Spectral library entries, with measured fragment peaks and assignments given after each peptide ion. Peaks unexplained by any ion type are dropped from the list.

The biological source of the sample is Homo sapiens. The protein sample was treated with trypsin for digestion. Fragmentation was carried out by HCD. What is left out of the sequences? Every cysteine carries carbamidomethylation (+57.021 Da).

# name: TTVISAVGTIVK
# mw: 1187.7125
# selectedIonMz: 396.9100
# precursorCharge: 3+
#m/z RelativeIntensity label
129.103 32 y1-H2O
130.087 38 y1-NH3
131.082 6 int. SA-CO
141.066 4 int. SA-H2O
147.113 43 y1
157.098 13 int. VG
159.077 12 int. SA
173.129 15 int. TV-CO
175.108 7 a2
183.114 4 int. TV-H2O
185.092 19 b2-H2O
185.165 26 int. VI-CO
201.124 7 int. TV
203.103 16 b2
213.160 7 int. VI
228.171 5 y2-H2O
240.134 5 int. SAV-H2O
246.182 52 y2
254.150 58 int. ISA-H2O
258.146 5 int. SAV
272.161 28 int. ISA
284.161 34 b3-H2O
302.170 16 b3
359.265 19 y3
371.230 11 int. VISA
460.309 6 y4
484.279 6 b5-H2O
499.324 26 y5-H2O
517.336 100 y5
555.316 6 b6-H2O
616.406 21 y6
687.448 4 y7
756.468 4 y8-H2O
774.477 6 y8
END
Conf.: 0.90

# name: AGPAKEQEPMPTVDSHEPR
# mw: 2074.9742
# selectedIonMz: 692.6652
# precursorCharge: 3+
#m/z RelativeIntensity label
110.071 10 immonium H
129.066 6 b2
171.112 4 int. PT-CO
175.118 7 y1
181.097 7 int. PT-H2O
199.108 6 int. PT
226.119 11 b3
272.171 44 y2
297.156 7 b4
406.201 9 b8++
420.204 7 y7++
454.725 21 b9++
519.253 63 y9++
554.296 7 b6
625.306 25 y5
633.303 7 y11++
633.803 7 y11++ isotope
649.981 6 y17+++
682.357 9 b7
686.661 4 prec-H2O+++
740.331 36 y6
811.392 48 b8
839.397 19 y7
940.443 17 y8
1019.484 7 y9-H2O
1020.488 7 y9-NH3
1037.498 100 y9
1039.491 47 b10
END
Conf.: 0.99

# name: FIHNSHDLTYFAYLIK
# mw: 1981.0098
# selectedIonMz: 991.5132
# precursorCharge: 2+
#m/z RelativeIntensity label
110.071 53 immonium H
120.081 43 immonium F
129.102 24 y1-H2O
130.086 15 y1-NH3
136.075 54 immonium Y
147.112 33 y1
201.123 10 int. DL-CO
229.117 11 int. DL
233.164 14 a2
252.108 22 int. HN
260.196 41 y2
373.280 24 y3
398.218 49 b3
512.260 16 b4
533.261 12 b9++
536.342 18 y4
599.291 17 b5
605.780 17 b10-H2O++
607.385 12 y5
614.787 23 b10++
688.324 46 b11++
723.842 100 b12++
736.351 11 b6
792.902 9 y13++
805.371 41 b13++
805.873 46 b13++ isotope
851.375 18 b7
861.434 53 y14++
861.932 77 y14++ isotope
917.504 9 y7
964.459 15 b8
983.001 23 prec-NH3++
983.502 30 prec-NH3++ isotope
1018.558 10 y8
1047.497 12 b9-H2O
1065.513 15 b9
1211.552 9 b10-NH3
1228.565 14 b10
1246.659 15 y10
1375.646 12 b11
1383.737 19 y11
1446.678 25 b12
1470.769 19 y12
1584.803 20 y13
1609.737 15 b13
1722.834 17 b14
END
Conf.: 0.99